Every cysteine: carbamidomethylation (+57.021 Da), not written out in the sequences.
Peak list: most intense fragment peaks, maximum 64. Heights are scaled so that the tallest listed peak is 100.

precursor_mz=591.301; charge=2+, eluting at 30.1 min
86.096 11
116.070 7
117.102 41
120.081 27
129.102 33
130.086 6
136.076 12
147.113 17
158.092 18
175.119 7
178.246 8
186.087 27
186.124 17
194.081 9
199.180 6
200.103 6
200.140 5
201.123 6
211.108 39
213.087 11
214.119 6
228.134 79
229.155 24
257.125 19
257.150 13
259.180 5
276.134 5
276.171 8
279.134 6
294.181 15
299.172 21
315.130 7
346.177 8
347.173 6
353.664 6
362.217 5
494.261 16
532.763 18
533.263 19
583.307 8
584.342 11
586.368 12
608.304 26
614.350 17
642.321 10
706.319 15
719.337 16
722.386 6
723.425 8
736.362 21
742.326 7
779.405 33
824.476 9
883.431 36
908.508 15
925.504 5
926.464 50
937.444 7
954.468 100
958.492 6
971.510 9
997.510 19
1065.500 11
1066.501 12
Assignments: 147.113 = y1, 294.181 = y2, 494.261 = y4, 608.304 = y5, 736.362 = y6, 883.431 = y7, 954.468 = y8, 228.134 = b2, 299.172 = b3, 129.102 = y1-H2O, 130.086 = y1-NH3, 276.171 = y2-H2O, 719.337 = y6-NH3, 937.444 = y8-NH3, 1065.500 = y9-NH3, 532.763 = y9-H2O++, 211.108 = b2-NH3, 200.140 = a2, 200.103 = int(QA), 276.134 = int(FQ), 315.130 = int(NGE[+14.0157]), 347.173 = int(QAF), 120.081 = F immonium, 533.263 = y9-H2O++ M+1, 1066.501 = y9-NH3 M+1
Proposed sequence: VQAFQNGE[+14.0157]FK
Posterior probability: 90%
Formula: C54H80N14O16 | Intensity explained: 52% | Backbone bonds with an ion: 7 of 9 | Protein match: Alkyl hydroperoxide reductase C (ahpC, A0A0H5B3W0) | Position in protein: 14-23 | Organism: Prevotella intermedia | Observed mass: 1180.587 Da | Order not fixed by the main ion series: V1-Q2, G7-E8

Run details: Material from Prevotella intermedia ATCC 25611 = DSM 20706 was analysed. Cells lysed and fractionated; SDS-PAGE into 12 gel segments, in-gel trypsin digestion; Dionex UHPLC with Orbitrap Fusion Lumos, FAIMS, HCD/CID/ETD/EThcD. The sample was digested using trypsin. Run on Orbitrap Fusion Lumos.